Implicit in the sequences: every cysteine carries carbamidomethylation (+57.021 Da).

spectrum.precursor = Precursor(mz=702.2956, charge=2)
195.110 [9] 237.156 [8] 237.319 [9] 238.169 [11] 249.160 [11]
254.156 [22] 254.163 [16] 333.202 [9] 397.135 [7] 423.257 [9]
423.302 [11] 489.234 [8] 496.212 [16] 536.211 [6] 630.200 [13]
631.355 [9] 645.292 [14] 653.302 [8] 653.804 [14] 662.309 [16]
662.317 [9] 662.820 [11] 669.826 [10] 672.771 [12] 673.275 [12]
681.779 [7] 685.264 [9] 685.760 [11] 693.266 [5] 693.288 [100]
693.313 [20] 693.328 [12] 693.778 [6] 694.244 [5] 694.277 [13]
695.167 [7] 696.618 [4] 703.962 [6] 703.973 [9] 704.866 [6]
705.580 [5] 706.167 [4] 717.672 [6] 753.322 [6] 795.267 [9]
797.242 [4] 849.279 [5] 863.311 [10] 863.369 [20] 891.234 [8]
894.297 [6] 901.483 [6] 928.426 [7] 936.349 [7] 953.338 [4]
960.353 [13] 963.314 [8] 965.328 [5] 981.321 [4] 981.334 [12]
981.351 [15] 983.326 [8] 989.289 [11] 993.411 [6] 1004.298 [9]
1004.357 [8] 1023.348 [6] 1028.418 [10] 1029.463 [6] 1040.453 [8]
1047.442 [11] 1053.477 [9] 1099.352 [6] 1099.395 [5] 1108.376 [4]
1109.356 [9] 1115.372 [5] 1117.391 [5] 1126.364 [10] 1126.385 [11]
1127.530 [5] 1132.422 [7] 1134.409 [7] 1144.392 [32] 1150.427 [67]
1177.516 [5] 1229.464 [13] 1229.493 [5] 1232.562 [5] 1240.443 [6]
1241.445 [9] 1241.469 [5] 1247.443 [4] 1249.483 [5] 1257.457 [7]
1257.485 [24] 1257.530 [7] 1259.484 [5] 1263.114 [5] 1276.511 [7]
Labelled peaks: 423.26 (y3 +YLK), 753.32 (y5 +Y(+79.97)S), 1150.43 (y8 +PGY(+79.97)), 254.16 (b2 +RP), 894.30 (b6), 981.32 (b7 +S), 1144.39 (b8 +Y), 1257.49 (b9 +L), 1132.42 (y8-H2O), 1229.46 (y9-H2O), 333.20 (b3-H2O), 963.31 (b7-H2O), 1126.39 (b8-H2O), 1240.44 (b9-NH3), 953.34 (a7), 653.30 (p-H3PO4++), 693.29 (p-H2O++), 693.78 (p-NH3++), 891.23 (internal-PGY(+79.97)Y(+79.97)SY)
Sequence: RPPGY(+79.97)Y(+79.97)SYLK (prob. 99%)
Mods: phosphorylation on Y5 and phosphorylation on Y6 | Molecular formula: C60H88N14O21P2 | Calculated monoisotopic mass: 1402.5724 Da | Mass error: +3.0 ppm | Intensity explained: 33% | Protein: Ubiquitin carboxyl-terminal hydrolase 10 (USP10, Q14694) | Protein's organism: Homo sapiens | Precursor neutral mass: 1402.577 Da

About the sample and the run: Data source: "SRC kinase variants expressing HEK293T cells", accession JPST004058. The sample was taken from Homo sapiens. Sample conditions: strain: HEK293T; material: cell lysate; extract: TiO2 phosphopeptide enrichment. The enzyme used for digestion was trypsin.